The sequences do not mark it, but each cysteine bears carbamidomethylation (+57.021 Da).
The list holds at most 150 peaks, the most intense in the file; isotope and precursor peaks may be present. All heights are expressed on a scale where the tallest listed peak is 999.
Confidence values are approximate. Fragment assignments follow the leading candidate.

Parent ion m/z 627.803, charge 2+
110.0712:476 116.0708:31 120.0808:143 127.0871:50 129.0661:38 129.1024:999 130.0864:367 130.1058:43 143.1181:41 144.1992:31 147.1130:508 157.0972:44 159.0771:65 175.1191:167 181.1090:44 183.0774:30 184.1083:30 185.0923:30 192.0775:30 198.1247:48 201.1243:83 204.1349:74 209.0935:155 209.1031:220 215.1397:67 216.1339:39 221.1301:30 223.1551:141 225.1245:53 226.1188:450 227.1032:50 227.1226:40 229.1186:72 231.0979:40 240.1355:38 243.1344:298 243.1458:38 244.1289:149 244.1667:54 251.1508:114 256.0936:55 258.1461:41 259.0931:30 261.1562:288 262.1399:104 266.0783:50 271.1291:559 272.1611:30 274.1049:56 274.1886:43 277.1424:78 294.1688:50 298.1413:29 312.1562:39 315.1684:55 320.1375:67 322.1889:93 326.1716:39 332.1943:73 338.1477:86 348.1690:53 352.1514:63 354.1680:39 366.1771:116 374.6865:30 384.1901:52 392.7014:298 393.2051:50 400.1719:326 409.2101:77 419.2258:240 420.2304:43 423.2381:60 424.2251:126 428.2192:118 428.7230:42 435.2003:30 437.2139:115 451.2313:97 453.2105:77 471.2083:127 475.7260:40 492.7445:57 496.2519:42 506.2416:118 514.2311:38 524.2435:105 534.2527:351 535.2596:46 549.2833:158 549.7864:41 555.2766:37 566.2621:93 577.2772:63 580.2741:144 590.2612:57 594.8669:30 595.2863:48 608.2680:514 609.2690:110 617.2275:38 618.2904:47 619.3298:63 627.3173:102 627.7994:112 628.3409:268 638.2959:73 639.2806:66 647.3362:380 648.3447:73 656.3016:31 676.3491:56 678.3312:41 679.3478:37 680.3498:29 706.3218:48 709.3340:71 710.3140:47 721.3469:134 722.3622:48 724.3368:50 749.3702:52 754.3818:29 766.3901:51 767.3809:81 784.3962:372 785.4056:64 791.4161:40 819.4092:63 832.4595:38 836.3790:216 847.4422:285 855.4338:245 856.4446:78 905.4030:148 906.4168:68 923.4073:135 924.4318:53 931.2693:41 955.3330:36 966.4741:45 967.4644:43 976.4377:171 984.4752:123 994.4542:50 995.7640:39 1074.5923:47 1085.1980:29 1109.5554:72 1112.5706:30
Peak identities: y1-H2O (129.1024); b2 (271.1291); b5 (608.2680); y1 (147.1130); imm. H (110.0712); y6 (647.3362); y7 (784.3962); y1-NH3 (130.0864); y5 (534.2527); b3 (400.1719); a2 (243.1344); y7++ (392.7014); y2 (261.1562); y8 (855.4338); y4 (419.2258); int. AH (209.1031); b7 (836.3790); b9-H2O (976.4377); y10++ (549.2833); y2-NH3 (244.1289); b8-H2O (905.4030); a5 (580.2741); int. HI-CO (223.1551); b8 (923.4073); b6 (721.3469); b4 (471.2083); y9 (984.4752); y8++ (428.2192); int. HID (366.1771); int. AHID (437.2139); int. HI (251.1508); precursor++ (627.7994); b5 isotope (609.2690); int. LEAH (451.2313); int. AHI (322.1889); int. EAH (338.1477); int. ID-CO (201.1243); y8 isotope (856.4446); int. HIDS (453.2105); y3 (332.1943); y6 isotope (648.3447); int. ID (229.1186); int. EAH-H2O (320.1375); int. SA (159.0771); y7 isotope (785.4056); y9++ (492.7445); b5-H2O (590.2612); int. DSA (274.1049); y3-NH3 (315.1684); int. DSA-H2O (256.0936); y7-NH3++ (384.1901); y7-H2O (766.3901); y7++ isotope (393.2051); b9 (994.4542); y5 isotope (535.2596); int. AH-CO (181.1090); y4 isotope (420.2304); y1-H2O isotope (130.1058); y8++ isotope (428.7230); y10++ isotope (549.7864); y2-H2O (243.1458)
Candidate peptides:
1. [+42.0106]-DLEAHIDSANK, 99%
Chemical formula: C52H83N15O21
Bonds covered: 10 of 10
Source protein: Myosin-9 (MYH9, P35579)

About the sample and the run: Source organism: Homo sapiens. Peptides were produced with trypsin as the protease. Spectra were acquired by HCD fragmentation.